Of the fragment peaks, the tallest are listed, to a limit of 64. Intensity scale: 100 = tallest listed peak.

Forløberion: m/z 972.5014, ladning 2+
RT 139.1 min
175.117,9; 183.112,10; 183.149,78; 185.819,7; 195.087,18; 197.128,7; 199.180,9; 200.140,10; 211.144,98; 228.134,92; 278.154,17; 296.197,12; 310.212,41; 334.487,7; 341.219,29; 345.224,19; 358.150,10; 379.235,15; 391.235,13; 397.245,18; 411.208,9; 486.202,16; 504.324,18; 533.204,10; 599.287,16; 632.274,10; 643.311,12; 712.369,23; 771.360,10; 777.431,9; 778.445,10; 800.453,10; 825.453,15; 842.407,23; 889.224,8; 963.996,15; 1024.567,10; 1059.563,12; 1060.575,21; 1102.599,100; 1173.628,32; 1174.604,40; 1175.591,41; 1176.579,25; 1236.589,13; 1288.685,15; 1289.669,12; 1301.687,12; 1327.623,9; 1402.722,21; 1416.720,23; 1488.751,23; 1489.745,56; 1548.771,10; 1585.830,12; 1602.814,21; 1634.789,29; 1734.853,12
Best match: PLVSMDQAPVEC[Carbamidomethyl]ILLMK (very strong)
Calculated monoisotopic mass: 1942.9930 Da
Explained intensity: 50%
Bond coverage: 12 of 16
From protein: Retinal guanylyl cyclase 1 (GUCY2D, Q02846)
Residues: 769-785
Species: Homo sapiens
Residues the ladder does not order: P1-L2, P9-E11, M16-K17
Fragment matches:
| m/z | ion |
|---|---|
| 1102.599 | y9 |
| 211.144 | b2 |
| 183.149 | a2 |
| 310.212 | b3 |
| 1173.628 | y10 |
| 1634.789 | y14 |
| 1416.720 | y12 |
| 712.369 | int. PVEC[Carbamidomethyl]IL |
| 842.407 | b8 |
| 397.245 | b4 |
| 504.324 | y4 |
| 278.154 | y2 |
| 486.202 | int. PVEC[Carbamidomethyl] |
| 599.287 | int. PVEC[Carbamidomethyl]I |
| 379.235 | b4-H2O |
| 963.996 | p-NH3++ |
| 391.235 | y3 |
| 643.311 | b6 |
| 1301.687 | y11 |
| 771.360 | b7 |
| 777.431 | y6 |
| 1327.623 | b12 |
| 197.128 | int. PV |

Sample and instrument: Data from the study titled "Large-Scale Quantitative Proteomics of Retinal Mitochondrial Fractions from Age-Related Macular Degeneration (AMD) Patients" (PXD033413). Species: Homo sapiens. Experimental condition: material: retinal pigment epithelium, organelle-enriched fraction; clinical group: no AMD (Minnesota Grading System stage 1). Protein digestion was performed with trypsin. The peptides were measured on Orbitrap Fusion Lumos.